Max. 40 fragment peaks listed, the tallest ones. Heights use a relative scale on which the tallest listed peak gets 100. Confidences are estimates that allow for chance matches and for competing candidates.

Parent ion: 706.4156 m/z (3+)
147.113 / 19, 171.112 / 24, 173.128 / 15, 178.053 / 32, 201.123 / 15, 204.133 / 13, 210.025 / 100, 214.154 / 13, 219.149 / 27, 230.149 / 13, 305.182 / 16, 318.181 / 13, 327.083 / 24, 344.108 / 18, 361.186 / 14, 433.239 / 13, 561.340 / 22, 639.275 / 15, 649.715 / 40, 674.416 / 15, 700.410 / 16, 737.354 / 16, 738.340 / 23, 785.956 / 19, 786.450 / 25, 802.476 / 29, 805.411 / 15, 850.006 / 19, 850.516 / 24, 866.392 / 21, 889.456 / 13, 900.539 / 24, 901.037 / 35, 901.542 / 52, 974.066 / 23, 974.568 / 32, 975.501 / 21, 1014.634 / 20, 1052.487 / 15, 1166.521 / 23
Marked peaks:
  147.113 y(1) +K
  204.133 y(2) +G
  305.182 y(3) +T
  433.239 y(4) +Q
  561.340 y(5) +K
  674.416 y(6) +L
  802.476 y(7) +Q
  901.542 y(8) +V
  1014.634 y(9) +L
  785.956 y(14)(2+)
  850.006 y(15)(2+) +K
  900.539 y(16)(2+) +T
  974.066 y(17)(2+) +F
  649.715 y(17)(3+)
  171.112 b(2) +GI
  318.181 b(3) +F
  975.501 b(9)
  700.410 parent-18(3+)
  901.037 y(16)(2+)+i
  974.568 y(17)(2+)+i
Proposed sequence: GIFTKEDALKLVQLKQTGK
Reliability: confident
Mods: none | Calculated mass: 2116.2256 Da | Mass error: -0.3 ppm | Matched intensity: 50% | Bond coverage: 14 of 18 | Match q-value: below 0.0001 | Observed mass: 2116.225 Da

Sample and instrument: Species listed for the study: Homo sapiens and Mus musculus. Proteins were proteolysed with trypsin. MS used: Q Exactive.